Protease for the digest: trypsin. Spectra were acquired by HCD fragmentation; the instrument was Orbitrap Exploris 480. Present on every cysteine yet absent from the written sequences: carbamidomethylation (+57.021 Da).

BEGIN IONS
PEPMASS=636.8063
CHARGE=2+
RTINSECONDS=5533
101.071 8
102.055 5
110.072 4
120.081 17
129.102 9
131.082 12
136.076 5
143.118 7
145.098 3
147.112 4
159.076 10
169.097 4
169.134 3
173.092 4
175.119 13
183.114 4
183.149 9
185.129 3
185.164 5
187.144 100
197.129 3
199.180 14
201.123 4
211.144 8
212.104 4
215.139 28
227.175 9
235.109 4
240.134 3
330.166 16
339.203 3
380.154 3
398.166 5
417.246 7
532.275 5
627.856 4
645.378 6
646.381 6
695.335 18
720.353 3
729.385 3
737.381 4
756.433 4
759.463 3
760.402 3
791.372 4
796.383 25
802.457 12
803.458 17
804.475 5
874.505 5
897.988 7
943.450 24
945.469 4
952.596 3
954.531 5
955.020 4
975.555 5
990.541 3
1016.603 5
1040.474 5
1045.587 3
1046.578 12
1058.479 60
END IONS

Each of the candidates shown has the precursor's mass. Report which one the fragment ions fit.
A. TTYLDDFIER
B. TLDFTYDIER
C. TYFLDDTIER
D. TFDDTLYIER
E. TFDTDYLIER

TLDFTYDIER, candidate B. The b and y ions that match come to 2 for A, 9 for B, 2 for C, 2 for D and 2 for E.

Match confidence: secure, 99%
Marked peaks: a2 at 187.144; y8 at 1058.479; b2 at 215.139; y6 at 796.383; y7 at 943.450; y5 at 695.335; imm. F at 120.081; b3 at 330.166; y1 at 175.119; y3 at 417.246; y4 at 532.275; y8-H2O at 1040.474; imm. E at 102.055; imm. Y at 136.076; b2-H2O at 197.129